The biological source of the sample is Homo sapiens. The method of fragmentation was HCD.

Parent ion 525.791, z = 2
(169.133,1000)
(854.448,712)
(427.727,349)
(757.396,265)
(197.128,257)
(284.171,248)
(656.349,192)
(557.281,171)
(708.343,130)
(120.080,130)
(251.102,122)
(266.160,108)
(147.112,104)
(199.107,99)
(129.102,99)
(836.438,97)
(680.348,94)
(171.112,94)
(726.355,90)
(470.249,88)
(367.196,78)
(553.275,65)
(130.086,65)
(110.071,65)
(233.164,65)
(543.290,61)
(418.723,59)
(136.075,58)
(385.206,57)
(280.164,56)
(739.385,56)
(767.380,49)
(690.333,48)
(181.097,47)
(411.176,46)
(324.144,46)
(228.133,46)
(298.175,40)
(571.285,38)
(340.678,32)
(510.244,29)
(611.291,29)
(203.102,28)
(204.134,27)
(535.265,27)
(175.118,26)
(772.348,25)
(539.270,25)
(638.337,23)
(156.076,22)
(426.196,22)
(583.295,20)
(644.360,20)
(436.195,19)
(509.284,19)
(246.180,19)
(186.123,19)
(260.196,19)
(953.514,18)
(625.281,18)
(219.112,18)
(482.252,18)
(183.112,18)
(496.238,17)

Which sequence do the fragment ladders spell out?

The neutral mass is 1049.567 Da for the 2+ precursor at m/z 525.791.

y series | from C-terminus | start H2O + H+ (19.018):
y1 147.112: +128.094 = K
y2 284.171: +137.059 = H
y3 470.249: +186.078 = W
y4 557.281: +87.032 = S
y5 656.349: +99.068 = V
y6 757.396: +101.047 = T
y7 854.448: +97.052 = P
y8 953.514: +99.066 = V
MH+ - last y ion: 97.06 = P

Calculated mass 1049.566 Da; matched peptide PVPTVSWHK.

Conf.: firm
Interpreted peaks: {"H immonium": 110.071, "y1-18": 129.102, "y1-17": 130.086, "y1": 147.112, "a2": 169.133, "internal PT-28": 171.112, "internal PT-18": 181.097, "b2": 197.128, "internal PT": 199.107, "y2-18": 266.160, "internal VPT-18": 280.164, "y2": 284.171, "internal VPT": 298.175, "internal WH": 324.144, "internal PTVS": 385.206, "internal SWH": 411.176, "y7-18^2": 418.723, "y7^2": 427.727, "y3": 470.249, "internal VSWH": 510.244, "y4-18": 539.270, "y4": 557.281, "internal PTVSW": 571.285, "y5-18": 638.337, "y5": 656.349, "internal PTVSWH": 708.343, "y6-18": 739.385, "y6": 757.396, "y7-18": 836.438, "y7": 854.448, "y8": 953.514}